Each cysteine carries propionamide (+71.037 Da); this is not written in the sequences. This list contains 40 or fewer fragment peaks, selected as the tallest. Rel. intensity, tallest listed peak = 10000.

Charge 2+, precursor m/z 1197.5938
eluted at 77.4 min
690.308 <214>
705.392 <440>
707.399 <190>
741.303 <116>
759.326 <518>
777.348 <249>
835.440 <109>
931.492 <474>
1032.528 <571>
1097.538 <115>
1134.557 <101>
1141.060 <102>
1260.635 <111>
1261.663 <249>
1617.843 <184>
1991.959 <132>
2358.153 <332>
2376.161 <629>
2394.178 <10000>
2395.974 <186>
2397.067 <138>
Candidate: ISGGSGSGSSPFLDLTPEPGAAVYK
Confidence: 0.90
PTMs: none
Chemical formula: C106H164N26O37
Precursor error: -0.8 ppm
Share of listed intensity explained: 86%
Bond coverage: 8 of 24
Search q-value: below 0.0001
Source protein: PH and SEC7 domain-containing protein 1 (PSD, A5PKW4)
Position in protein: 735-759
Organism: Homo sapiens
Fragment matches:
690.308 <214> b9
705.392 <440> y7
707.399 <190> none
741.303 <116> none
759.326 <518> b10-H2O
777.348 <249> b10
835.440 <109> none
931.492 <474> y9
1032.528 <571> y10
1097.538 <115> y23^2
1134.557 <101> b13
1141.060 <102> y24^2
1260.635 <111> y12
1261.663 <249> none
1617.843 <184> y15
1991.959 <132> none
2358.153 <332> none
2376.161 <629> none
2394.178 <10000> p
2395.974 <186> none
2397.067 <138> none

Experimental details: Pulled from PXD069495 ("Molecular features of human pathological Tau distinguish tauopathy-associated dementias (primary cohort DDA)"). Taxon: Homo sapiens. Conditions of this sample: material: cerebral cortex; clinical group: Alzheimer disease; extract: sarkosyl-insoluble fraction. Protease for the digest: trypsin. Spectra were acquired on timsTOF Pro.